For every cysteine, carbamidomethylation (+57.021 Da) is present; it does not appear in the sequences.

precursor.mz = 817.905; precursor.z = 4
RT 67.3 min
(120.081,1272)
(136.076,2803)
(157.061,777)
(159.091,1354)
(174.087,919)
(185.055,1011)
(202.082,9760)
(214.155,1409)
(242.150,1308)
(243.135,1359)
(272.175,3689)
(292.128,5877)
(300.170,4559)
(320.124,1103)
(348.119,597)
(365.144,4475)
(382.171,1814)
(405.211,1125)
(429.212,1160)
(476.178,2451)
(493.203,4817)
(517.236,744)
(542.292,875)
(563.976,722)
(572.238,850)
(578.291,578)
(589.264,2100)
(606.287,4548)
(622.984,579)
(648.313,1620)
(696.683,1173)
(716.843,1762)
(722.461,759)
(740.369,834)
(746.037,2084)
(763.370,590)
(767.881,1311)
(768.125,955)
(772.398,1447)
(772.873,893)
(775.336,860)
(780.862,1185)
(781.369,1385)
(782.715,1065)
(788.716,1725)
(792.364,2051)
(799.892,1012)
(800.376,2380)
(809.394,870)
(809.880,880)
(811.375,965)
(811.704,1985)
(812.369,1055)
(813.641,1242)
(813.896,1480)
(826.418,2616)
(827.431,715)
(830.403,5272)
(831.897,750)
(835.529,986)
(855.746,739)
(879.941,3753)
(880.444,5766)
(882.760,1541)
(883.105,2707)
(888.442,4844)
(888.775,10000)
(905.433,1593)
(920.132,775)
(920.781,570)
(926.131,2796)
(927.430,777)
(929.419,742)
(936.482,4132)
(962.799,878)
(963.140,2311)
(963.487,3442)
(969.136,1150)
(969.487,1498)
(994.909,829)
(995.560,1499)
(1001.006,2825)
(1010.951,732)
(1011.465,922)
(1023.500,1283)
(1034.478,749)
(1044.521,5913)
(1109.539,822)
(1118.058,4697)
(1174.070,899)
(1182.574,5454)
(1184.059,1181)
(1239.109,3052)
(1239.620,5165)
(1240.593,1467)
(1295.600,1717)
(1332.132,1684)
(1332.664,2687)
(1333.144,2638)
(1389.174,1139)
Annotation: 1295.600 is y(11) | 648.313 is y(11) 2+ | 716.843 is y(12) 2+ +H | 780.862 is y(13) 2+ +Q | 830.403 is y(14) 2+ +V | 879.941 is y(15) 2+ +V | 936.482 is y(16) 2+ +L | 1001.006 is y(17) 2+ +E | 1044.521 is y(18) 2+ +S | 696.683 is y(18) 3+ | 1118.058 is y(19) 2+ +F | 1182.574 is y(20) 2+ +E | 788.716 is y(20) 3+ | 1239.109 is y(21) 2+ +L | 826.418 is y(21) 3+ | 888.442 is y(22) 3+ +W | 926.131 is y(23) 3+ +I | 202.082 is b(2) +SN | 365.144 is b(3) +Y | 493.203 is b(4) +Q | 606.287 is b(5) +I | 792.364 is b(6) +W | 1034.478 is b(8) +LE | 827.431 is y(7)-H2O | 1109.539 is y(19)-NH3 2+ | 1174.070 is y(20)-NH3 2+ | 185.055 is b(2)-NH3 | 348.119 is b(3)-NH3 | 476.178 is b(4)-NH3 | 589.264 is b(5)-NH3 | 775.336 is b(6)-NH3 | 174.087 is a(2) | 578.291 is a(5) | 813.641 is precursor-NH3 4+ | 214.155 is int. QI-CO | 242.150 is int. QI | 243.135 is int. LE | 272.175 is int. IW-CO | 292.128 is int. YQ | 300.170 is int. IW | 405.211 is int. YQI | 429.212 is int. WLE | 120.081 is imm F | 136.076 is imm Y | 159.091 is imm W | 781.369 is y(13) 2+ iso1 | 813.896 is precursor-NH3 4+ iso1 | 880.444 is y(15) 2+ iso1 | 888.775 is y(22) 3+ iso1 | 1239.620 is y(21) 2+ iso1
Peptide: SNYQIWLEFSELVVQHPDHTQNIDVEK
Confidence: high
Molecular formula: C147H218N38O47
Matched intensity: 69%
Protein match: Pre-mRNA-splicing factor cwf3 (cwf3, Q9P7R9)
Location: 214-240
Precursor neutral mass: 3267.591 Da

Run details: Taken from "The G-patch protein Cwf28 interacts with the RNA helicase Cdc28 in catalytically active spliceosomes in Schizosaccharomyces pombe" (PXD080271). The sample derives from Schizosaccharomyces pombe. Experimental condition: strain: h- cwf28-TAP::KanMX4; genotype: Cwf28 C-terminally TAP-tagged; material: tandem affinity purification eluate from cells; treatment: bait: Cwf28-TAP; medium: YE + 5S, 32 °C; extract: tandem affinity purification, tryptic digest. For digestion, trypsin was used. Run on LTQ Orbitrap Elite, fragmented with HCD.